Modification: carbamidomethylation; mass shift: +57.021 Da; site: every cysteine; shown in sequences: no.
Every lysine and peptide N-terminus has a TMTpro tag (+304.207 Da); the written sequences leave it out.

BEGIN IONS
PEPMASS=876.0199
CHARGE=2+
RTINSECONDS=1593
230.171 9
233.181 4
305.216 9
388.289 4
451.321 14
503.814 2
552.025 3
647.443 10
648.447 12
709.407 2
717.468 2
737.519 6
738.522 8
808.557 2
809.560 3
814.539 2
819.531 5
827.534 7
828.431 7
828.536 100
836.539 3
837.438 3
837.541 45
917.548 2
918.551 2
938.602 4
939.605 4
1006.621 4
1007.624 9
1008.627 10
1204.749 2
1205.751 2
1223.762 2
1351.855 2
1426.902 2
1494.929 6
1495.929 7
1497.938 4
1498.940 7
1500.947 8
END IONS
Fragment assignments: 451.321 is y1, 647.443 is y3, 737.519 is b1, 808.557 is b2, 1006.621 is b4-H3PO4, 503.814 is b4-H3PO4++, 305.216 is whole tag
Top hit: KAES[Phospho]PVK (0.90)
Modified residues: phosphorylation on S4
Chemical formula: C57[13C]21H135N12[15N]6O23P
Theoretical neutral mass: 1750.0212 Da
Bond coverage: 4 of 6
From protein: Neurofilament medium polypeptide (Nefm, P08553)
Organism: Mus musculus

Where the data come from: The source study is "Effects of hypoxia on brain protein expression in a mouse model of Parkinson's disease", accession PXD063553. The sample originates from Mus musculus. Recorded for this sample: strain: C57BL/6J; material: substantia nigra; extract: phosphopeptide enrichment (Fe-NTA); method: TMTpro multiplex, Orbitrap LC-MS/MS; mixed conditions: alpha-synuclein monomer or preformed fibril injection, normoxia (21% oxygen) or hypoxia (11% oxygen). Protein digestion was performed with trypsin. Peptide fragmentation: HCD.